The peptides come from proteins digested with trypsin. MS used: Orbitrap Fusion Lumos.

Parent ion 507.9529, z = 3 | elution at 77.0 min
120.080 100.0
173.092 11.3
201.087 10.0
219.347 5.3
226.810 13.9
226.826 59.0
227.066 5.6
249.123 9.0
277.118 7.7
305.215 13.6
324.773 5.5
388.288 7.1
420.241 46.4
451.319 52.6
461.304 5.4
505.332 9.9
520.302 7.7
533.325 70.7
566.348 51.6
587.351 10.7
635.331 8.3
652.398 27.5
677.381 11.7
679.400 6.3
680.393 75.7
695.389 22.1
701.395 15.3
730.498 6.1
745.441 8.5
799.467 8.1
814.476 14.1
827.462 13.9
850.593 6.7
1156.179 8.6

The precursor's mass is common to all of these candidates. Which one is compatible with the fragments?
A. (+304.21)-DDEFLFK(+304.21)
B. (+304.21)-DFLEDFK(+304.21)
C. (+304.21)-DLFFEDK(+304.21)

C, peptide (+304.21)-DLFFEDK(+304.21). Matches (b and y ions) = 2 for A, 3 for B and 7 for C.

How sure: 99%
Explained peaks: 120.080 [imm(F)], 249.123 [internal FE-CO], 277.118 [internal FE], 305.215 [cleaved tag], 420.241 [b1], 451.319 [y1], 505.332 [a2], 533.325 [b2], 566.348 [y2], 652.398 [a3], 677.381 [y3-H2O], 680.393 [b3], 695.389 [y3], 799.467 [a4], 827.462 [b4]